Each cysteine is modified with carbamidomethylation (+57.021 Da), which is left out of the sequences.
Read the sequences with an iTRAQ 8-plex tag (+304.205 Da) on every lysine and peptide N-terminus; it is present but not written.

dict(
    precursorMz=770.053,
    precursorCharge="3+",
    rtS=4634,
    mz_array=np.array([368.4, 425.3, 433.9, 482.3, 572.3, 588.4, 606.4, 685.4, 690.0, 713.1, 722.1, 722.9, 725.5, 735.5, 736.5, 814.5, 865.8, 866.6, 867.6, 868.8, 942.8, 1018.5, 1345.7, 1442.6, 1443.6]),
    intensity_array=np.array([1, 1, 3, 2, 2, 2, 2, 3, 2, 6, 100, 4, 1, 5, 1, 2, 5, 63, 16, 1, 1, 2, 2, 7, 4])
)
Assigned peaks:
425.3,y3 +SYR
572.3,y4 +M(+15.99)
685.4,y5 +L
814.5,y6 +E
1345.7,y11
1442.6,y12 +P
722.1,y12++
606.4,b3 +TIS
866.6,b5 +FI
433.9,b5++
713.1,y12-H2O++
735.5,b4-H2O
736.5,b4-H2O isotope
867.6,b5 isotope
1443.6,y12 isotope
Matches:
  TISFIPPDGDFELM(+15.99)SYR (90%)
Chemical formula: C98[13C]7H158N23[15N]O32S
Calculated mass: 2307.1400 Da
Order not shown by the fragments: T1-S3, F4-I5, P7-F11, S15-R17

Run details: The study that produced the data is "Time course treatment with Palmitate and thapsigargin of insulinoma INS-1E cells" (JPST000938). The sample comes from Rattus rattus. Conditions of this sample: material: INS-1E insulinoma cells; strain: INS-1E. The sample was digested using trypsin. The measurements used LTQ Orbitrap Velos as the mass spectrometer and CID for fragmentation. Fragment tolerance: 0.5 m/z.